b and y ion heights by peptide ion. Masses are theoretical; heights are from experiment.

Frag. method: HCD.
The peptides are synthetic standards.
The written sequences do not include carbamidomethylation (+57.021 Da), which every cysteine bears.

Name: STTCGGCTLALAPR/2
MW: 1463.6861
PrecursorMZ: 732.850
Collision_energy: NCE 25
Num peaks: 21
175.1190 5 y1
189.0870 11 b2
272.1717 76 y2
343.2088 96 y3
450.1653 5 b4
456.2929 39 y4
527.3300 51 y5
588.2866 46 y11^2+
638.8105 60 y12^2+
640.4141 16 y6
689.3343 4 y13^2+
741.4617 24 y7
901.4924 21 y8
938.3706 5 b9
958.5139 36 y9
1009.4077 12 b10
1015.5353 100 y10
1122.4918 12 b11
1175.5659 39 y11
1193.5289 10 b12
1276.6136 15 y12

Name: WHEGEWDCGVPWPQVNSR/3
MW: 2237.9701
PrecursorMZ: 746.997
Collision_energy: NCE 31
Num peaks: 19
159.0923 13 imm. W
324.1455 7 b2
350.6905 17 y6^2+
376.1939 3 y3
443.7301 4 y7^2+
453.1881 5 b3
470.6828 2 b7^2+
475.2623 4 y4
492.2565 16 y8^2+
579.2089 3 b9^2+
603.3209 5 y5
639.2521 8 b5
700.3737 100 y6
825.3315 4 b6
886.4530 7 y7
940.3584 7 b7
983.5057 100 y8
1157.4105 20 b9
1256.4789 17 b10

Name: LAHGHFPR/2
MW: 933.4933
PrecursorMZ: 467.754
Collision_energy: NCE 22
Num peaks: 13
175.1190 2 y1
185.1284 2 b2
272.1717 7 y2
322.1874 14 b3
375.6934 100 y6^2+
379.2088 5 b4
411.2119 13 y7^2+
419.2401 5 y3
516.2678 3 b5
556.2991 8 y4
613.3205 26 y5
663.3362 3 b6
750.3794 6 y6

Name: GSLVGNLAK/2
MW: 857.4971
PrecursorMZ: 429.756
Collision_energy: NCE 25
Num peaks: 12
145.0608 7 b2
147.1128 4 y1
218.1499 6 y2
258.1448 23 b3
301.1870 2 y6^2+
331.2340 3 y3
357.2133 5 b4
357.7291 14 y7^2+
445.2769 4 y4
502.2984 100 y5
601.3668 89 y6
714.4509 20 y7

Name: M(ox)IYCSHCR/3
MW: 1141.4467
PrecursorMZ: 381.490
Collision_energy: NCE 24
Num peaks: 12
175.1190 8 y1
236.6079 12 y3^2+
261.1267 4 b2
280.1239 16 y4^2+
335.1496 24 y2
360.1392 34 y5^2+
441.6709 100 y6^2+
472.2085 21 y3
498.2129 13 y7^2+
559.2405 48 y4
719.2712 23 y5
882.3345 3 y6

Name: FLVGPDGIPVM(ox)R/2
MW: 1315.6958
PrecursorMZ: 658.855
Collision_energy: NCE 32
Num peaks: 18
175.1190 5 y1
261.1598 100 b2
322.1544 2 y2
360.2282 6 b3
417.2496 5 b4
421.2228 2 y3
450.7340 34 y8^2+
479.2448 14 y9^2+
518.2755 97 y4
528.7789 6 y10^2+
631.3596 4 y5
686.3508 2 b7
688.3810 29 y6
799.4349 1 b8
803.4080 10 y7
900.4608 28 y8
957.4822 62 y9
1056.5507 22 y10

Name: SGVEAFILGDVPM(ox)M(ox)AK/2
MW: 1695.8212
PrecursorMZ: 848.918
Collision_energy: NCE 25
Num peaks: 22
147.1128 2 y1
218.1499 3 y2
244.1292 7 b3
365.1853 3 y3
373.1718 9 b4
444.2089 19 b5
512.2207 1 y4
591.2773 41 b6
609.2735 66 y5
704.3614 45 b7
708.3419 20 y6
817.4454 23 b8
823.3688 17 y7
874.4669 5 b9
880.3903 100 y8
989.4938 9 b10
993.4744 71 y9
1088.5623 10 b11
1106.5585 32 y10
1253.6268 19 y11
1324.6639 8 y12
1453.7065 1 y13

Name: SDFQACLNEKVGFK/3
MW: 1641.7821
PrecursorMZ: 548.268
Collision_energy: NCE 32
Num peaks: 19
147.1128 19 y1
203.0663 42 b2
294.1812 9 y2
350.1347 10 b3
351.2027 31 y3
411.2294 6 y7^2+
450.2711 24 y4
467.7715 16 y8^2+
547.7868 43 y9^2+
578.3661 19 y5
583.3054 100 y10^2+
647.3347 25 y11^2+
707.4086 16 y6
720.8688 33 y12^2+
778.3823 8 y13^2+
821.4516 46 y7
934.5356 40 y8
1094.5663 22 y9
1165.6034 34 y10